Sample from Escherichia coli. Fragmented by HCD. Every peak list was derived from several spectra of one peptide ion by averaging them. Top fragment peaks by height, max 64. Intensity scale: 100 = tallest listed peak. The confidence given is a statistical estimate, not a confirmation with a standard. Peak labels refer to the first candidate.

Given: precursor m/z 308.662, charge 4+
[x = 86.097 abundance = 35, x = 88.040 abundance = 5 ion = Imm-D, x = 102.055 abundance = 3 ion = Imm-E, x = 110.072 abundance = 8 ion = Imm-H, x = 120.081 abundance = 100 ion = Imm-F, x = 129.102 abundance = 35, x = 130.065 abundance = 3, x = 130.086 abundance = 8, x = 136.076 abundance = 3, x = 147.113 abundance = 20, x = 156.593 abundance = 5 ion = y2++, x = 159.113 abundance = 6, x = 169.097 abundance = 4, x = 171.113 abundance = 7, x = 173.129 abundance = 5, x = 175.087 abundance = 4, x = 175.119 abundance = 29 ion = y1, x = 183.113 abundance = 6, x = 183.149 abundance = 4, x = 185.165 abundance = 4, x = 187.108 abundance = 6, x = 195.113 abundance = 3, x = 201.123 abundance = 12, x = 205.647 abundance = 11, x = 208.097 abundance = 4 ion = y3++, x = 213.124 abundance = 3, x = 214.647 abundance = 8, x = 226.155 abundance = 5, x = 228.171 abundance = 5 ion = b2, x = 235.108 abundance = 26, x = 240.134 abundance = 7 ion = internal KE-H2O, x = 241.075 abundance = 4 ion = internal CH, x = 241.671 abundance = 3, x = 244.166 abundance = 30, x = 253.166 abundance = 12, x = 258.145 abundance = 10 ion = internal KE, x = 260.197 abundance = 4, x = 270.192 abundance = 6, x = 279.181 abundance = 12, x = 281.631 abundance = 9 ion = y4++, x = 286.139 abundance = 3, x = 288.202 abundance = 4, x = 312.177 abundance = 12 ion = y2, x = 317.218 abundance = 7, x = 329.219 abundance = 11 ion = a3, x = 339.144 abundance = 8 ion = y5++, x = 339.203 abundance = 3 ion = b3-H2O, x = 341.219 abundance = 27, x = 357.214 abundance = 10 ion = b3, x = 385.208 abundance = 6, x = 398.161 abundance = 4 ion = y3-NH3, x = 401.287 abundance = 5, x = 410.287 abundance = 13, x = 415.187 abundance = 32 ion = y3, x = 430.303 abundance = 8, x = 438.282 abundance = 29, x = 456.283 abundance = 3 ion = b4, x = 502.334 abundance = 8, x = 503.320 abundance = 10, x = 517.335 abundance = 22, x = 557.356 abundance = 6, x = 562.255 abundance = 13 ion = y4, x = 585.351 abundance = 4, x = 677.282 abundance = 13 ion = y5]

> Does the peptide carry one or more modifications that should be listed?
Nope.

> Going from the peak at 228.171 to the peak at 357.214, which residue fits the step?
Observed difference: 129.043. Matching residue: glutamate (E). Residue mass: 129.043.

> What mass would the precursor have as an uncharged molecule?
Using (m/z − 1.00728) × 4, the mass is 1230.619 Da.

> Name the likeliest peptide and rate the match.
VKEVVDFCHR
Confidence in the match: 0.99
Other candidates: none in contention

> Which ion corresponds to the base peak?
Ion: Imm-F. m/z: 120.081. Corresponds to the immonium ion of phenylalanine.

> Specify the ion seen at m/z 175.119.
Peak m/z 175.119 -> y1: the last residue (R), charge 1+.